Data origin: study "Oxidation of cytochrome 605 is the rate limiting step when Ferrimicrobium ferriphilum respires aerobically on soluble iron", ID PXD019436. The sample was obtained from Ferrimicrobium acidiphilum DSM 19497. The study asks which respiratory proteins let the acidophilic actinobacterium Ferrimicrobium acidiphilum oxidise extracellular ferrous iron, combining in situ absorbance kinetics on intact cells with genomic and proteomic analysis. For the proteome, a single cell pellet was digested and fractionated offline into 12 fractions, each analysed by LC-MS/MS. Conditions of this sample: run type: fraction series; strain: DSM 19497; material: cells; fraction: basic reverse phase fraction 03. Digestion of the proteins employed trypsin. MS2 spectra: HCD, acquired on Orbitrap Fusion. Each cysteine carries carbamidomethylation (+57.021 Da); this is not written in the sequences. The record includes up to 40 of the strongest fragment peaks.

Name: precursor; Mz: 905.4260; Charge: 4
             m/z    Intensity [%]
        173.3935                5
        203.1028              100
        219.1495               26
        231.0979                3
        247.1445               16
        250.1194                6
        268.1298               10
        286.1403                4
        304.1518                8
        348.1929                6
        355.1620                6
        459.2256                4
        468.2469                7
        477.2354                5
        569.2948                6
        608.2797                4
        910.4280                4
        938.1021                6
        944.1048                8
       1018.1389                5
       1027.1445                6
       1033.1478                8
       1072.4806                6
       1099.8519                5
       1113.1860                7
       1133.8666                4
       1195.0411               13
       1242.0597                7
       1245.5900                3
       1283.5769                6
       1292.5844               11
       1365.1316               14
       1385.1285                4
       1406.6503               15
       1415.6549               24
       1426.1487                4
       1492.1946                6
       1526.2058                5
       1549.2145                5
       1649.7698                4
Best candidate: FVTEMNSYAQSLGLHHTHYGDPSGVTPSTLSTPS (high)
Calculated monoisotopic mass: 3617.6733 Da
Error: +0.4 ppm
Share of listed intensity explained: 66%
Order taken from the database: F1-V2, N6-D21, P22-V25, P27-S31, P33-S34
Peaks accounted for: 203.1028: y2, 219.1495: a2, 231.0979: internal TE, 247.1445: b2, 286.1403: y3-18, 304.1518: y3, 348.1929: b3, 459.2256: b4-18, 477.2354: b4, 608.2797: b5, 910.4280: b25^3, 944.1048: b26^3, 1195.0411: b21^2, 1365.1316: b25^2, 1406.6503: b26-18^2, 1415.6549: b26^2, 1549.2145: b29-18^2, 1649.7698: b31-17^2